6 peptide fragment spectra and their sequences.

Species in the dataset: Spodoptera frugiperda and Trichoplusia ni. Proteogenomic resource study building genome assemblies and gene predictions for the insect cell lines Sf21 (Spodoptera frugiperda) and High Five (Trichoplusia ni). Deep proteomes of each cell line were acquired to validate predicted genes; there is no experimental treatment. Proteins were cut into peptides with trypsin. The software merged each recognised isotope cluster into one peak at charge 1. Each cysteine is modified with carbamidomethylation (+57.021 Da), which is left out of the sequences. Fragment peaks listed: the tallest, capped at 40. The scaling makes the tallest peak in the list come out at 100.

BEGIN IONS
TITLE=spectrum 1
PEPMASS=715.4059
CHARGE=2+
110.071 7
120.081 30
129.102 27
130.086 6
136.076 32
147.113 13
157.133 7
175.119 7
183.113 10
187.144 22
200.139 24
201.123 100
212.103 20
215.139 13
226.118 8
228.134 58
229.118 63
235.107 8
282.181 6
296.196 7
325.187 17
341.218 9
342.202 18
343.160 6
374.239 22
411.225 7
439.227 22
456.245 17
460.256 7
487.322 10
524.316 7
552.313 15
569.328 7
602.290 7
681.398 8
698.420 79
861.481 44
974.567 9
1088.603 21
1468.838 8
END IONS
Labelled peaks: y1-H2O 129.102, y1-NH3 130.086, imm Y 136.076, y1 147.113, int. IN-CO 200.139, a2 201.123, int. PN 212.103, int. IN 228.134, b2 229.118, int. PNI 325.187, int. IIN 341.218, b3 342.202, y3 374.239, int. PNIN 439.227, b4 456.245, y4 487.322, int. PNINL 552.313, b5 569.328, y6-NH3 681.398, y6 698.420, y7 861.481, y8 974.567, y9 1088.603
Rank 1: DIINIYPNINLK
Probability correct: 99%
Molecular formula: C66H108N16O19; Backbone bonds with an ion: 8 of 11; Neutral mass: 1428.797 Da

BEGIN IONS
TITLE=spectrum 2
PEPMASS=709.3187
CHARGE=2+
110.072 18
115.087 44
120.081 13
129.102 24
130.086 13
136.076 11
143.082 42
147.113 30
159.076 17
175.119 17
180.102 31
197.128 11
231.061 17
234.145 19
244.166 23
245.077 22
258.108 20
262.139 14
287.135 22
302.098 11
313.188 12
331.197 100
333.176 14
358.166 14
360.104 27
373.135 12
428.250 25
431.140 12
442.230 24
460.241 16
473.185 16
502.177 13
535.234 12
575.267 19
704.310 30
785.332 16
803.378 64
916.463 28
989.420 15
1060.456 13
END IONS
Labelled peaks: a2 115.087, y1-H2O 129.102, y1-NH3 130.086, b2 143.082, y1 147.113, int. DD 231.061, y2 234.145, int. DE 245.077, b3 258.108, int. ADD 302.098, y3-H2O 313.188, y3 331.197, int. DDE 360.104, b4 373.135, int. ADDE 431.140, y4-H2O 442.230, y4 460.241, int. DDEI 473.185, b5 502.177, y5 575.267, y6 704.310, y7 803.378, y8 916.463
Rank 1: AADDEIVEDEPSK
Probability correct: 99%
Molecular formula: C58H92N14O27; Backbone bonds with an ion: 11 of 12; Neutral mass: 1416.623 Da

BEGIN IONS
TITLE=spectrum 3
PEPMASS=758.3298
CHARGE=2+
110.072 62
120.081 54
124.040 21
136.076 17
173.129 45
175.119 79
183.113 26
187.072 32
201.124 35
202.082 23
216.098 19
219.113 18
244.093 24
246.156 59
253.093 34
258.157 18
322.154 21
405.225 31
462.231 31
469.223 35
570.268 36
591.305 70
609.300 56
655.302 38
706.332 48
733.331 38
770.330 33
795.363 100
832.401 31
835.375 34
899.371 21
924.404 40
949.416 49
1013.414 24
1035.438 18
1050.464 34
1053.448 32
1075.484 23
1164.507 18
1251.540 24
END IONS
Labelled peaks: imm F 120.081, a2 173.129, y1 175.119, b2-H2O 183.113, b2 201.124, y2-CH4SO 258.157, y2 322.154, y3-CH4SO 405.225, y3 469.223, y4-CH4SO 591.305, y4 655.302, y5-CH4SO 706.332, y5 770.330, y6-CH4SO 835.375, y6 899.371, y7-CH4SO 949.416, y7 1013.414, y8-CH4SO 1050.464, y9-CH4SO 1164.507, y10-CH4SO 1251.540
Rank 1: LSSNTNEDWFM(ox)R
Probability correct: 99%
Molecular formula: C64H94N18O23S; Backbone bonds with an ion: 8 of 11; From protein: Eukaryotic translation initiation factor 4 gamma 3 isoform X1 (LOC118281452, A0A9R0DKE6); Neutral mass: 1514.645 Da

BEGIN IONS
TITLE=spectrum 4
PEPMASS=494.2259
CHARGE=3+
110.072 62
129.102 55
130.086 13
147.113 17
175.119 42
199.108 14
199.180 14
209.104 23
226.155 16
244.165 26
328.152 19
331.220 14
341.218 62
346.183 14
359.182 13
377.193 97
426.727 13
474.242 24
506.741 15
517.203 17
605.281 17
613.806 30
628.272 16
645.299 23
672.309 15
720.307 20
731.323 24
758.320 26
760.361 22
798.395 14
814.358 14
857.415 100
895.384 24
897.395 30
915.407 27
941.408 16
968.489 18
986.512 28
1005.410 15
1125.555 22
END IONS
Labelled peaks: y1-H2O 129.102, y1-NH3 130.086, y1 147.113, b2 226.155, y2 244.165, y9++ 628.272
Rank 1: KPSCKCCCRPK
Probability correct: 90%
Molecular formula: C57H101N21O17S4; Backbone bonds with an ion: 3 of 10; From protein: Protamine-2-like (LOC113493371, A0A7E5VFQ4); Neutral mass: 1479.656 Da

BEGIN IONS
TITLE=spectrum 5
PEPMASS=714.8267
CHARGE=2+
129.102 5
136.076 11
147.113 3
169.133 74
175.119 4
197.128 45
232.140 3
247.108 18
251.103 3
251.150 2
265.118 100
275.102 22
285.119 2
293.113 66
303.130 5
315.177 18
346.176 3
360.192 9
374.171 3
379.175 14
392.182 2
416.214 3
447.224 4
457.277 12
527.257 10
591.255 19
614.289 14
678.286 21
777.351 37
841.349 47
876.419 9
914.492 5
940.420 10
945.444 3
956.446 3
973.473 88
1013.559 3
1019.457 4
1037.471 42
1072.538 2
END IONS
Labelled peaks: imm Y 136.076, int. VP-CO 169.133, y1 175.119, int. VP 197.128, y2 232.140, int. YS 251.103, a2 265.118, b2-H2O 275.102, b2 293.113, y3-CH4SO 315.177, int. YVP 360.192, b3-H2O 374.171, y3 379.175, b3 392.182, int. PVYS 447.224, y5-CH4SO 527.257, y5 591.255, y6-CH4SO 614.289, y6 678.286, y7-CH4SO 777.351, y7 841.349, y8-CH4SO 876.419, y8 940.420, y9-CH4SO 973.473, y9-H2O 1019.457, y9 1037.471, y10-CH4SO 1072.538
Rank 1: EYVPVYSPDM(ox)GR
Probability correct: 99%
Molecular formula: C63H93N15O21S; Backbone bonds with an ion: 9 of 11; Neutral mass: 1427.639 Da

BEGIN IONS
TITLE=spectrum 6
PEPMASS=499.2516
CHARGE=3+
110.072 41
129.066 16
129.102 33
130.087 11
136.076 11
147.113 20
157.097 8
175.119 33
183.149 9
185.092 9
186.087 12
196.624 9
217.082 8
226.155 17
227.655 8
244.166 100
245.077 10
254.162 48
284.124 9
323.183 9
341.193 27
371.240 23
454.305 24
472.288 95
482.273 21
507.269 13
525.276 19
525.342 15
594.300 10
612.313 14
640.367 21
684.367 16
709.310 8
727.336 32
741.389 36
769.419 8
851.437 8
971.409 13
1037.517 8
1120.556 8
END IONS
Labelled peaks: y1-H2O 129.102, y1-NH3 130.087, y1 147.113, int. PS-CO 157.097, int. PS 185.092, int. DE-CO 217.082, y2-H2O 226.155, y4++ 227.655, y2 244.166, int. DE 245.077, b2 254.162, int. DAP 284.124, b3-H2O 323.183, b3 341.193, y4 454.305, b5-H2O 507.269, b5 525.276, y5 525.342, b6-H2O 594.300, b6 612.313, y6 640.367, b7 727.336, b9 971.409
Rank 1: RPSPSSDEDAPLPK
Probability correct: 99%
Molecular formula: C63H102N18O24; Backbone bonds with an ion: 10 of 13; Neutral mass: 1494.733 Da